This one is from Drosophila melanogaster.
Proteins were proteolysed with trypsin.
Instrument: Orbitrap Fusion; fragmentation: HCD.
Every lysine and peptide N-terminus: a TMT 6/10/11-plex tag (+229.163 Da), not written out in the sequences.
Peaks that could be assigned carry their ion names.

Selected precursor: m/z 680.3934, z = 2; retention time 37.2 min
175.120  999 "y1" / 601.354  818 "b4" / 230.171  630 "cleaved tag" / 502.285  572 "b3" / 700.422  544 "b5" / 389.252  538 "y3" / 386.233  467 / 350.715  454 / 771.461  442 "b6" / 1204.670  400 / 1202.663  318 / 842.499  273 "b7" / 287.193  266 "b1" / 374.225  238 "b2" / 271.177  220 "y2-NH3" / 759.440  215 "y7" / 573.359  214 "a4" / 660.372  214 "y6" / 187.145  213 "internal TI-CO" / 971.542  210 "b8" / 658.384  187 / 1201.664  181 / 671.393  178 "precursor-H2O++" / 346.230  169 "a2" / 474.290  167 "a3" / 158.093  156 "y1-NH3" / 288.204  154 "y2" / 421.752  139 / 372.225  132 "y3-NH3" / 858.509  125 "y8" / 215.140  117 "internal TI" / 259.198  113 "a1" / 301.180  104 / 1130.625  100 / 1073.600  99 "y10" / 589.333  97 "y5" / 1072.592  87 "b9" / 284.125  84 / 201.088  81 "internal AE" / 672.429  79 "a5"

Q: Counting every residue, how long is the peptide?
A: It contains 11 residues.

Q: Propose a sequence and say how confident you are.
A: GSQVVAAETIR [confident, 99%]

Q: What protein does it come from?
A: LD15586p (l(2)k09913, Q7K274), residues 191 to 201.

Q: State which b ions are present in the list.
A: b1, b2, b3, b4, b5, b6, b7, b8 and b9.

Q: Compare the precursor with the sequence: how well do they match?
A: From the calculated m/z, 680.3933, an error of +0.1 ppm follows.